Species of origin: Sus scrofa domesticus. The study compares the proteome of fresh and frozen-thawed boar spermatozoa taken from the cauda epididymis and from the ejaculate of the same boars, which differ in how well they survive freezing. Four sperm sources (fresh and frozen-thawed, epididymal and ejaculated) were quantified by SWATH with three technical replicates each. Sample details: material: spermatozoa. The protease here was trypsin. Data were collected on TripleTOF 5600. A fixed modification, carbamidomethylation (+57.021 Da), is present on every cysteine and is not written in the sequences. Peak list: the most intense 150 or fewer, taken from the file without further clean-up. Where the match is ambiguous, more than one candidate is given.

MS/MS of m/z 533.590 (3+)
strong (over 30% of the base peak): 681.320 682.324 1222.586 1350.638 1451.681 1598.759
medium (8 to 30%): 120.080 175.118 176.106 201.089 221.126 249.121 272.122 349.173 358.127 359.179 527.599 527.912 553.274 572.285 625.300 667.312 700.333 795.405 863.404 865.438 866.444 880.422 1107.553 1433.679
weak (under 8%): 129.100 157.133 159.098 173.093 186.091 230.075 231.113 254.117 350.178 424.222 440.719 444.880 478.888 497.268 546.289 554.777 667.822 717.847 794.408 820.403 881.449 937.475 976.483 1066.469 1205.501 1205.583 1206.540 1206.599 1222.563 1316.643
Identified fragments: 175.118 -> y1, 359.179 -> y6^2+, 880.422 -> y7, 440.719 -> y7^2+, 497.268 -> y8^2+, 1107.553 -> y9, 1222.586 -> y10, 1350.638 -> y11, 1451.681 -> y12, 249.121 -> b2, 572.285 -> y4-17, 700.333 -> y6-17, 863.404 -> y7-17, 976.483 -> y8-17, 667.312 -> y11-17^2+, 1433.679 -> y12-18, 717.847 -> y12-17^2+, 231.113 -> b2-18, 221.126 -> a2, 527.912 -> precursor-17^3+, 1598.759 -> precursor, 230.075 -> internal DN, 120.080 -> immonium F
Hits: {"FTQDNLYGAERER": "high, 99%"}
Chemical formula: C68H103N21O24 | Calculated monoisotopic mass: 1597.7485 Da | Bonds covered: 8 of 12 | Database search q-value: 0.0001 | Organism: Sus scrofa | Observed mass: 1597.748 Da | Residues whose order the peaks leave open: G8-E12